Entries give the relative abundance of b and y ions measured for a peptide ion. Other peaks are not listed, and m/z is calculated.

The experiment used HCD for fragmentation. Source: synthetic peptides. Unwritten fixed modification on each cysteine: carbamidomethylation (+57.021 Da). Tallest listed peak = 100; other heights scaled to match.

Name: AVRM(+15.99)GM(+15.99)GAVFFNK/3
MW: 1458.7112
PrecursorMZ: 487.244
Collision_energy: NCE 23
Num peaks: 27
147.113 6 y1
171.113 11 b2
261.156 12 y2
278.150 7 y4++
327.214 2 b3
327.684 12 y5++
339.657 20 b6++
368.167 27 b7++
391.713 1 y7++
403.686 59 b8++
408.224 23 y3
453.220 21 b9++
465.231 6 y8++
474.249 1 b4
526.754 8 b10++
531.271 9 b5
555.293 87 y4
645.310 100 y11++
654.361 93 y5
678.306 7 b6
694.844 12 y12++
725.398 12 y6
735.328 13 b7
782.420 44 y7
806.365 31 b8
905.433 11 b9
1052.502 1 b10

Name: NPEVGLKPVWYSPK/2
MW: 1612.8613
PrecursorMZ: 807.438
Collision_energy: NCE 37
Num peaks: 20
147.113 30 y1
212.103 82 b2
244.166 100 y2
331.198 47 y3
341.146 72 b3
440.214 13 b4
494.261 17 y4
497.235 12 b5
502.782 2 y8++
559.324 2 y9++
610.320 10 b6
680.340 25 y5
750.417 7 y13++
779.409 4 y6
876.461 61 y7
1004.556 16 y8
1117.641 4 y9
1174.662 26 y10
1273.730 12 y11
1402.773 3 y12

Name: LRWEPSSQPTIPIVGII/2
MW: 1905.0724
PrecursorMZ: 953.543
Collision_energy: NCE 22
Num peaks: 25
245.186 4 y2
302.207 3 y3
401.276 14 y4
585.314 9 b4
591.799 3 b10++
611.413 87 y6
648.341 13 b11++
682.367 2 b5
696.867 13 b12++
724.497 3 y7
753.409 15 b13++
769.399 2 b6
802.943 34 b14++
831.454 74 b15++
856.431 3 b7
887.996 54 b16++
922.597 15 y9
984.490 30 b8
1050.656 1 y10
1182.590 4 b10
1295.674 100 b11
1321.773 4 y13
1505.811 11 b13
1604.880 2 b14
1661.901 4 b15

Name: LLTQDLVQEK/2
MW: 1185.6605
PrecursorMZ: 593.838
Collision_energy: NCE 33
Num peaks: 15
147.113 14 y1
227.175 80 b2
276.155 20 y2
328.223 11 b3
404.214 48 y3
430.230 11 y7++
480.753 12 y8++
503.282 39 y4
537.295 2 y9++
571.309 4 b5
616.366 33 y5
731.393 70 y6
859.452 26 y7
960.500 100 y8
1073.584 13 y9

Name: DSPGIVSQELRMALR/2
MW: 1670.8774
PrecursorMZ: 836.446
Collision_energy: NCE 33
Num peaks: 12
175.119 10 y1
357.140 4 b4
470.225 2 b5
490.281 2 y4
552.303 1 y9++
601.837 1 y10++
735.417 12 y13++
759.466 2 y6
778.932 100 y14++
1103.599 2 y9
1202.667 2 y10
1497.773 4 b14

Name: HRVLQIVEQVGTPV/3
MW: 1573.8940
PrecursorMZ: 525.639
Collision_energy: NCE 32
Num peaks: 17
118.086 3 y1
215.139 100 y2
316.187 2 y3
317.693 13 b5++
374.235 15 b6++
423.769 12 b7++
488.290 18 b8++
506.320 3 b4
552.320 35 b9++
601.854 6 b10++
630.365 8 b11++
634.378 10 b5
680.888 3 b12++
747.462 11 b6
846.531 9 b7
975.573 11 b8
1103.632 8 b9

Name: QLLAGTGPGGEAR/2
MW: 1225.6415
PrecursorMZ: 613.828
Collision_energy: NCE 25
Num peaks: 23
175.119 3 y1
242.150 48 b2
246.156 9 y2
322.162 2 y7++
355.234 39 b3
372.685 2 y8++
401.196 4 y9++
426.271 15 b4
432.220 4 y4
436.715 13 y10++
483.293 3 b5
489.242 3 y5
493.257 15 y11++
549.799 5 y12++
584.340 5 b6
586.294 36 y6
641.362 2 b7
643.316 62 y7
744.363 26 y8
801.385 100 y9
872.422 86 y10
985.506 80 y11
1098.590 2 y12

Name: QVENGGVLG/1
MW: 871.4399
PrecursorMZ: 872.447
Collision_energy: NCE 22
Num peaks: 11
228.134 4 b2
357.177 6 b3
402.235 2 y5
471.220 14 b4
516.278 15 y6
528.241 8 b5
585.263 20 b6
645.320 21 y7
684.331 100 b7
744.389 2 y8
797.415 73 b8

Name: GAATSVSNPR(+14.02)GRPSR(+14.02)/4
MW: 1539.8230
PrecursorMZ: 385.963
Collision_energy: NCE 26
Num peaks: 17
129.066 17 b2
189.135 1 y1
200.103 5 b3
301.151 2 b4
352.200 8 y9+++
373.219 2 y3
385.223 21 y10+++
414.234 81 y11+++
447.916 100 y12+++
451.573 7 b14+++
471.595 90 y13+++
484.281 3 y8++
527.797 8 y9++
577.331 5 y10++
620.847 17 y11++
671.371 3 y12++
676.855 1 b14++

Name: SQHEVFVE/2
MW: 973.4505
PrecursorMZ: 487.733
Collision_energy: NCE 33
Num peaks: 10
148.060 97 y1
216.098 2 b2
247.129 27 y2
291.138 3 b5++
353.157 27 b3
364.672 3 b6++
482.199 80 b4
581.268 100 b5
728.336 71 b6
827.405 6 b7

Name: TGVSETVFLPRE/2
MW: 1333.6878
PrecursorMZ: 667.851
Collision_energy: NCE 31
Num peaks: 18
159.076 34 b2
258.145 31 b3
304.162 4 y2
345.177 12 b4
401.214 69 y3
474.219 7 b5
514.298 40 y4
575.267 6 b6
661.367 100 y5
674.336 4 b7
760.435 43 y6
821.404 2 b8
861.483 66 y7
934.488 2 b9
990.525 26 y8
1077.557 77 y9
1176.626 4 y10
1233.647 2 y11

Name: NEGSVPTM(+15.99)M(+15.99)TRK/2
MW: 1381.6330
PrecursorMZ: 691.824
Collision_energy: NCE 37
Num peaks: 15
244.093 87 b2
301.114 30 b3
303.214 2 y2
388.146 39 b4
404.262 4 y3
448.720 35 y7++
498.254 6 y8++
551.297 4 y4
570.281 4 y10++
698.332 4 y5
799.380 7 y6
896.433 100 y7
995.501 7 y8
1082.533 4 y9
1139.555 9 y10

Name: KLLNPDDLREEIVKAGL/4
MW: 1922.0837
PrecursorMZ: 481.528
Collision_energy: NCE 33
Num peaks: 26
132.102 34 y1
189.123 20 y2
235.160 1 b4++
242.186 16 b2
244.166 5 y5++
260.160 11 y3
300.708 1 y6++
355.270 38 b3
388.255 45 y4
441.902 3 b11+++
469.313 49 b4
479.596 18 b12+++
485.600 100 y13+++
487.324 47 y5
507.801 14 y9++
564.343 55 y10++
597.828 3 b10++
600.408 5 y6
621.856 80 y11++
662.349 17 b11++
679.370 47 y12++
681.393 3 b6
718.891 7 b12++
727.896 12 y13++
796.420 3 b7
832.473 4 b14++

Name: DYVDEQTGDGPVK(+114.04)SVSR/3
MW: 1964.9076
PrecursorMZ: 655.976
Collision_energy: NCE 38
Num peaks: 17
175.119 16 y1
262.151 21 y2
279.098 59 b2
361.219 8 y3
378.166 6 b3
443.759 17 y7++
448.251 68 y4
472.270 9 y8++
493.193 4 b4
608.818 4 y11++
690.389 55 y5
789.458 14 y6
886.510 41 y7
943.532 100 y8
1058.559 24 y9
1115.580 64 y10
1216.628 45 y11